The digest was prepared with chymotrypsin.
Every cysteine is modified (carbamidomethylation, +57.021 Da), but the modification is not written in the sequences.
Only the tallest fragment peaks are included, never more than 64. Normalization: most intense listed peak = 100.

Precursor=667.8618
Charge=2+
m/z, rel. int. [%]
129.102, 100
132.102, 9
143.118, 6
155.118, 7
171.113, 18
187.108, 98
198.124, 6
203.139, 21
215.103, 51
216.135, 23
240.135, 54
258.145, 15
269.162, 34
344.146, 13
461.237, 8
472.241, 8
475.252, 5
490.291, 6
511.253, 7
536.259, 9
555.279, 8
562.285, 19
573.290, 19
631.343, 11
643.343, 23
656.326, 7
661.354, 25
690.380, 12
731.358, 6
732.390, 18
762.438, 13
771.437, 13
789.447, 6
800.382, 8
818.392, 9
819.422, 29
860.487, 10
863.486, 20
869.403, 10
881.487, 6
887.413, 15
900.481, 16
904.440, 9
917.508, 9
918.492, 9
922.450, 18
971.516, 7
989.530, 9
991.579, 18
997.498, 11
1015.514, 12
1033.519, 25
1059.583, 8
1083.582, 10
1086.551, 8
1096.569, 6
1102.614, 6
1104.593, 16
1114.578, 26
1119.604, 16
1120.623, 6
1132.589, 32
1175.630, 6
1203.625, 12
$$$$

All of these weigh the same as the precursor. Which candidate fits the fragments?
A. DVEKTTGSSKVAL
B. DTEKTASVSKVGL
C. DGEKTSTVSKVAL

Choose A, DVEKTTGSSKVAL.

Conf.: 99%
Peak assignments:
m/z 132.102: y1
m/z 203.139: y2
m/z 762.438: y8
m/z 863.486: y9
m/z 991.579: y10
m/z 1120.623: y11
m/z 215.103: b2
m/z 344.146: b3
m/z 472.241: b4
m/z 573.290: b5
m/z 731.358: b7
m/z 818.392: b8
m/z 1033.519: b10
m/z 1132.589: b11
m/z 1203.625: b12
m/z 1102.614: y11-H2O
m/z 555.279: b5-H2O
m/z 656.326: b6-H2O
m/z 800.382: b8-H2O
m/z 887.413: b9-H2O
m/z 1015.514: b10-H2O
m/z 1114.578: b11-H2O
m/z 187.108: a2
m/z 1104.593: a11
m/z 1175.630: a12
m/z 143.118: internal VA-CO
m/z 171.113: internal VA
m/z 198.124: internal SK-H2O
m/z 216.135: internal SK
m/z 240.135: internal EK-H2O
m/z 258.145: internal EK